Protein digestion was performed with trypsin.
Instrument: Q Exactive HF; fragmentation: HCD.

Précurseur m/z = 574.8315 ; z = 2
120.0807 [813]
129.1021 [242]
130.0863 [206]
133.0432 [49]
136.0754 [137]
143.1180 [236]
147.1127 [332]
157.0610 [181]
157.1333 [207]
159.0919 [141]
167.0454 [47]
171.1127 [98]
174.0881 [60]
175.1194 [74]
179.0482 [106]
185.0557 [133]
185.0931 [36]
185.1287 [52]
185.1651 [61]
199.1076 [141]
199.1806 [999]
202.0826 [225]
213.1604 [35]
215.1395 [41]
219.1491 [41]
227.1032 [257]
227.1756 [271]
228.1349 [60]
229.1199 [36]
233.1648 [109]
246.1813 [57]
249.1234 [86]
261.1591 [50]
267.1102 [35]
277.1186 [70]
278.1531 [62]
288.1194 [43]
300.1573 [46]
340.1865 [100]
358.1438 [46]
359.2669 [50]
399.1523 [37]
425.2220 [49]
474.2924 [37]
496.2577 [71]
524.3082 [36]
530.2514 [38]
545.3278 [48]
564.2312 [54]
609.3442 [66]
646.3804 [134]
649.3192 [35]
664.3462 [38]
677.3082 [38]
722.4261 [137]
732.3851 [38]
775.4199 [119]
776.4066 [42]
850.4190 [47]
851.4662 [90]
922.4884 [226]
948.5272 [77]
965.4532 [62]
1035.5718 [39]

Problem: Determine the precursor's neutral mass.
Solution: 1147.648 Da. Working: subtract the proton mass 1.00728 from the m/z, then multiply by 2.

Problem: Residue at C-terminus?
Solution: That is lysine (K).

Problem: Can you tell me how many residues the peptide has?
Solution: It contains 10 residues.

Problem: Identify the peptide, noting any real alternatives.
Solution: LLFETADLVK
Confidence: firm, 99%
Not ruled out: none in contention

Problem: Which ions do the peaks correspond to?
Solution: 147.1127 y1, 246.1813 y2, 359.2669 y3, 474.2924 y4, 545.3278 y5, 646.3804 y6, 775.4199 y7, 922.4884 y8, 1035.5718 y9, 227.1756 b2, 129.1021 y1-H2O, 130.0863 y1-NH3, 199.1806 a2, 185.1651 internal-LV-CO, 213.1604 internal-LV, 229.1199 internal-DL, 233.1648 internal-LF-CO, 249.1234 internal-FE-CO, 261.1591 internal-LF, 277.1186 internal-FE, 288.1194 internal-TAD, 300.1573 internal-ADL, 120.0807 imm(F)
Probable co-eluting peptide: SNPEILAFMK [z=2] - 202.0826 b2, 278.1531 y2, 425.2220 y3, 496.2577 y4, 609.3442 y5, 722.4261 y6, 851.4662 y7, 948.5272 y8